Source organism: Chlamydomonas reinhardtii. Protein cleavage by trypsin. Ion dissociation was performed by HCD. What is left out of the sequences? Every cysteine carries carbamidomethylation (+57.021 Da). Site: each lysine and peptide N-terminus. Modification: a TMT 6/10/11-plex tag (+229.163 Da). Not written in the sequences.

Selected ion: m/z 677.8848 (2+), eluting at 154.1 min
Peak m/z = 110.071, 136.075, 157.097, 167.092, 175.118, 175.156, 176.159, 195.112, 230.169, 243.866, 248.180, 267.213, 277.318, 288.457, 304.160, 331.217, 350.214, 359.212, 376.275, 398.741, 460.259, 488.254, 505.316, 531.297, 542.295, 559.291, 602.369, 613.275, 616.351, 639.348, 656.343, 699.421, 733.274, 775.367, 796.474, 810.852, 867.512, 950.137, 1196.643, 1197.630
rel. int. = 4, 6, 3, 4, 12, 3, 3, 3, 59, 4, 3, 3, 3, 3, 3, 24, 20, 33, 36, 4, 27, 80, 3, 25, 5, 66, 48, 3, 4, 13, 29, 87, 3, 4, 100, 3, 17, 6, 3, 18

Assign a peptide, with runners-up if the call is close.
{"EEAPPPEK": "confident, 99%"}

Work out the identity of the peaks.
y1 (376.275), y2 (505.316), y3 (602.369), y4 (699.421), y4^2 (350.214), y5 (796.474), y5^2 (398.741), y6 (867.512), b1 (359.212), b2 (488.254), b3 (559.291), b4 (656.343), a1 (331.217), a2 (460.259), a3 (531.297), int. PP (195.112), cleaved tag (230.169)

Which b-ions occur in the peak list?
b1, b2, b3 and b4.